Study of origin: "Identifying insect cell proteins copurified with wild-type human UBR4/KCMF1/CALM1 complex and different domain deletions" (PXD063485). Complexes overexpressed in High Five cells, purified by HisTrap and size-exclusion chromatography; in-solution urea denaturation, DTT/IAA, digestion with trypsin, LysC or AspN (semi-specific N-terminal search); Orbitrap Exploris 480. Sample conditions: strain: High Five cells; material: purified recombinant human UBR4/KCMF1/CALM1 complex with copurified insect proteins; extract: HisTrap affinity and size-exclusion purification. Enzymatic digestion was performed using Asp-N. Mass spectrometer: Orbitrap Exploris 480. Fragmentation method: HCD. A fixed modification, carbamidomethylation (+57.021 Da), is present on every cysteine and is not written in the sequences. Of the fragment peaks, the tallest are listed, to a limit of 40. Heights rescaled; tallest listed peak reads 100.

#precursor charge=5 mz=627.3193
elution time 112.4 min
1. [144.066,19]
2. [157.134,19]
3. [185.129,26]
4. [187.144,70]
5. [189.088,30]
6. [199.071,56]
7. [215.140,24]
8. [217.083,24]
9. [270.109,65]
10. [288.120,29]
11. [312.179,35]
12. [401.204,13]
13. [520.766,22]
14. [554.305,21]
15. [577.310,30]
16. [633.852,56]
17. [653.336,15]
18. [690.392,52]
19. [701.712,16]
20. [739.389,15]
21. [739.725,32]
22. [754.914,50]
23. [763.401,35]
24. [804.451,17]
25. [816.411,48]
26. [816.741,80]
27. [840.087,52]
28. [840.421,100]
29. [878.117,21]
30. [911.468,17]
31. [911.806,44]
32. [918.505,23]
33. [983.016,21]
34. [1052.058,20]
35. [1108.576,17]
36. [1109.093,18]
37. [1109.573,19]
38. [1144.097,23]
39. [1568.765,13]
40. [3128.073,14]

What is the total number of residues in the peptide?
Length: 29 residues.

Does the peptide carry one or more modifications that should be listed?
No, there is none to report.

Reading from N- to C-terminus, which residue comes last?
Arginine, written R.

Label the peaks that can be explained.
y(2): 312.179
y(4): 554.305
y(9)^2+: 520.766
y(10)^2+: 577.310
y(11)^2+: 633.852
y(12)^2+: 690.392
y(13)^2+: 754.914
y(14)^2+: 804.451
y(16)^2+: 918.505
y(17)^2+: 983.016
y(20)^2+: 1108.576
y(20)^3+: 739.389
y(21)^2+: 1144.097
y(22)^3+: 816.411
y(23)^3+: 840.087
y(25)^3+: 911.468
b(2): 217.083
b(3): 288.120
b(4): 401.204
b(2)-18: 199.071
b(3)-18: 270.109
a(2): 189.088
internal AL-28: 157.134
internal AL: 185.129
internal LT-28: 187.144
internal LT: 215.140
y(20)^3+ iso1: 739.725
y(22)^3+ iso1: 816.741
y(23)^3+ iso1: 840.421
y(25)^3+ iso1: 911.806

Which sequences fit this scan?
{"DTALTLACAGGHEDLVELLLSRGADIEHR": "confident"}